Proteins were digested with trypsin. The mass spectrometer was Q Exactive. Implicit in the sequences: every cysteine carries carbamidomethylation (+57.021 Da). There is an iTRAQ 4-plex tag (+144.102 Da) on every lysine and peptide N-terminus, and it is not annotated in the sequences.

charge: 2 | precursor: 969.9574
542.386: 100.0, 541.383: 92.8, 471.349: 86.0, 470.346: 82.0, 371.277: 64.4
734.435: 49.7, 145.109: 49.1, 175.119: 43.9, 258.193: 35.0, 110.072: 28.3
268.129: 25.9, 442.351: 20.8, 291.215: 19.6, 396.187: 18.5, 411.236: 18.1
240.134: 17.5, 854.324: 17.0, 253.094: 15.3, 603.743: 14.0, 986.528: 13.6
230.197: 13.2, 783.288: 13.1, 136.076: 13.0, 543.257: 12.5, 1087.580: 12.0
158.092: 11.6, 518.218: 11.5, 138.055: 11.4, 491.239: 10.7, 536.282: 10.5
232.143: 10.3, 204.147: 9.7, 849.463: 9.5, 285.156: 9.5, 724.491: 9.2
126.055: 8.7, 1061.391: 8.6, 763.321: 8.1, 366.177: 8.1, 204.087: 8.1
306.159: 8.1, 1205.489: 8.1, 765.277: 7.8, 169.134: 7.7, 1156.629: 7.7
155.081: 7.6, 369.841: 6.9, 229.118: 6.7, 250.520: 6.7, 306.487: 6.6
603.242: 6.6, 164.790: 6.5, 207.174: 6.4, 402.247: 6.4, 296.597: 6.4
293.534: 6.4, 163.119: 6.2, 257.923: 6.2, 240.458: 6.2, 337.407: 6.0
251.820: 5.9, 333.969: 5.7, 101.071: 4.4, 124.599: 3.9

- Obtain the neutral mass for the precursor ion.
  First m/z − 1.00728, then × 2: 1937.900 Da.

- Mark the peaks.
  y1 175.119; y5 734.435; y6 849.463; y7 986.528; y9 1156.629; b1 232.143; b6 783.288; b7 854.324; b10 1205.489; b10²⁺ 603.242; y1-NH3 158.092; y3-NH3 491.239; b4-H2O 518.218; b6-H2O 765.277; a1 204.147; int(HDL) 366.177; H immonium 110.072; intact tag 145.109

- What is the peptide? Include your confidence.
  SCGSSCAVHDLIFWR
Estimated confidence: 0.99